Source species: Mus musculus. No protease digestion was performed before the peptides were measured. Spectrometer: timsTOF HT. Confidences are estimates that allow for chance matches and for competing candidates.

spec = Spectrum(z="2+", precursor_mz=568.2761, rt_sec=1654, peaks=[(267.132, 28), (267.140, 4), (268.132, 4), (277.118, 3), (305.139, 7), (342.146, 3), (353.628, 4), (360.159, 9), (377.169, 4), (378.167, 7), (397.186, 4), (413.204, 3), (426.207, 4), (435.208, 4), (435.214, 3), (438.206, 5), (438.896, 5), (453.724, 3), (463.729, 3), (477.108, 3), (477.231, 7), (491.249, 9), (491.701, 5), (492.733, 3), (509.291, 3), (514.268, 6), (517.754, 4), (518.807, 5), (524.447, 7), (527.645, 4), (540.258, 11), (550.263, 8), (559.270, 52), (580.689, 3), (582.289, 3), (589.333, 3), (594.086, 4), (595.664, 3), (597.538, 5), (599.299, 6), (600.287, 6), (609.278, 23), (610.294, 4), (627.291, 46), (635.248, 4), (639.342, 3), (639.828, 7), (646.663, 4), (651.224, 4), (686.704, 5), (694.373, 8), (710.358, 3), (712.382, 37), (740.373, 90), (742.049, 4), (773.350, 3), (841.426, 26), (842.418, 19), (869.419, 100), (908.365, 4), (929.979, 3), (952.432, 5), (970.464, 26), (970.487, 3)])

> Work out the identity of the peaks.
267.132 -> y(2) +TF; 540.258 -> b(4); 627.291 -> b(5) +S; 740.373 -> b(6) +L; 869.419 -> b(7) +E; 435.208 -> b(7)++; 970.464 -> b(8) +T; 378.167 -> y(3)-H2O; 491.249 -> y(4)-H2O; 609.278 -> b(5)-H2O; 305.139 -> b(5)-H2O++; 426.207 -> b(7)-H2O++; 477.231 -> b(8)-NH3++; 712.382 -> a(6); 841.426 -> a(7); 559.270 -> p-H2O++

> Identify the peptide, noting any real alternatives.
RGYYSLETF (prob. 98%)